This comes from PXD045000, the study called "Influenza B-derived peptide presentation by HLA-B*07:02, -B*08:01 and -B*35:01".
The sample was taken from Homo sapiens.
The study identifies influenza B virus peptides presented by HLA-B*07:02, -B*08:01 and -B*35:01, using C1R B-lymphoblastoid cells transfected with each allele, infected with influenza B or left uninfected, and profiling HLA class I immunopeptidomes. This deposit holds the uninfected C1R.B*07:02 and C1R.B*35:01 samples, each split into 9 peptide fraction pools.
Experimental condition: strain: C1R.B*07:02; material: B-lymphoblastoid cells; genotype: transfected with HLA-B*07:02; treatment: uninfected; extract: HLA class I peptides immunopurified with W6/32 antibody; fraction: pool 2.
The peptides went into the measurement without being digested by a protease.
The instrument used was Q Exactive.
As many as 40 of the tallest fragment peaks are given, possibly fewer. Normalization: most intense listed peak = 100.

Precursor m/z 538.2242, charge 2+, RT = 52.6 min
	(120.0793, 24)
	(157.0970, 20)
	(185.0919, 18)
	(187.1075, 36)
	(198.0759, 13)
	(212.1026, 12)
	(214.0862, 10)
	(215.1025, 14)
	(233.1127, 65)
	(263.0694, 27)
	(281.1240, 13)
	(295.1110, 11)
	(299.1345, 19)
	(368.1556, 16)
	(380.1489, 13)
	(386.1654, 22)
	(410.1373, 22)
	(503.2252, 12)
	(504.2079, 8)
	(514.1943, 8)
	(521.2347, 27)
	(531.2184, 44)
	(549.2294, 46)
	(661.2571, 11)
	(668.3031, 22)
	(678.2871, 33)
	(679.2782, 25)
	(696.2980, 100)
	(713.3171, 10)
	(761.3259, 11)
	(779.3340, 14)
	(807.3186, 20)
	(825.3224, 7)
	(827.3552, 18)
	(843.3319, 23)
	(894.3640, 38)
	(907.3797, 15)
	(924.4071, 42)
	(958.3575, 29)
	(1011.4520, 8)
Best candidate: SPNSYFM[Oxidation]DV (98%)
PTMs: oxidation on M7; Chemical formula: C47H66N10O17S; Theoretical neutral mass: 1074.4328 Da; Bonds covered: 7 of 8; Precursor neutral mass: 1074.434 Da; Residues the ladder does not order: S1-P2
What each peak is:
- immonium F, 120.0793
- a2, 157.0970
- b2, 185.0919
- internal-PN, 212.1026
- y2-H2O, 215.1025
- y2, 233.1127
- internal-M[Oxidation]D, 263.0694
- b3-H2O, 281.1240
- internal-FM[Oxidation], 295.1110
- b3, 299.1345
- b4-H2O, 368.1556
- y3, 380.1489
- b4, 386.1654
- internal-FM[Oxidation]D, 410.1373
- a5, 521.2347
- b5-H2O, 531.2184
- b5, 549.2294
- a6, 668.3031
- b6-H2O, 678.2871
- b6, 696.2980
- y6-CH4SO, 713.3171
- b7-CH4SO, 779.3340
- b7-H2O, 825.3224
- y7-CH4SO, 827.3552
- b7, 843.3319
- b8-CH4SO, 894.3640
- y8-CH4SO, 924.4071
- b8, 958.3575